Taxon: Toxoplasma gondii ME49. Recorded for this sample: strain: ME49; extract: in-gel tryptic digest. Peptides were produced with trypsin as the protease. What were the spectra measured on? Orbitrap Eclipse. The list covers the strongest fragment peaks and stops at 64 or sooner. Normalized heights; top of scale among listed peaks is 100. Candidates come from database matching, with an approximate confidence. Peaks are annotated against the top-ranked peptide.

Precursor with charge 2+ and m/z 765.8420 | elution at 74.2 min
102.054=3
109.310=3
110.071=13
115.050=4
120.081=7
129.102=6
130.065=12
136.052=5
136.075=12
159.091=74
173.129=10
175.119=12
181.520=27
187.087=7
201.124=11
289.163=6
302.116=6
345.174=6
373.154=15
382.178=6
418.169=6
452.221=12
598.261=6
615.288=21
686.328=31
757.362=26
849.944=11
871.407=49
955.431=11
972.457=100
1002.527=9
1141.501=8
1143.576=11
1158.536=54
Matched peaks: 175.119: y1 +R, 289.163: y2 +N, 452.221: y3 +Y, 615.288: y4 +Y, 686.328: y5 +A, 757.362: y6 +A, 871.407: y7 +N, 972.457: y8 +T, 1158.536: y9 +W, 373.154: b3 +ADW, 598.261: y4-NH3, 955.431: y8-NH3, 1141.501: y9-NH3, 302.116: internal DW, 136.075: imm. Y, 159.091: imm. W
Leading candidate: ADWWTNAAYYNR (confidence 99%)
Monoisotopic mass: 1529.6688 Da
Intensity explained: 74%
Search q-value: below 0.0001
Measured neutral mass: 1529.669 Da
Stretches of unproven order: A1-W3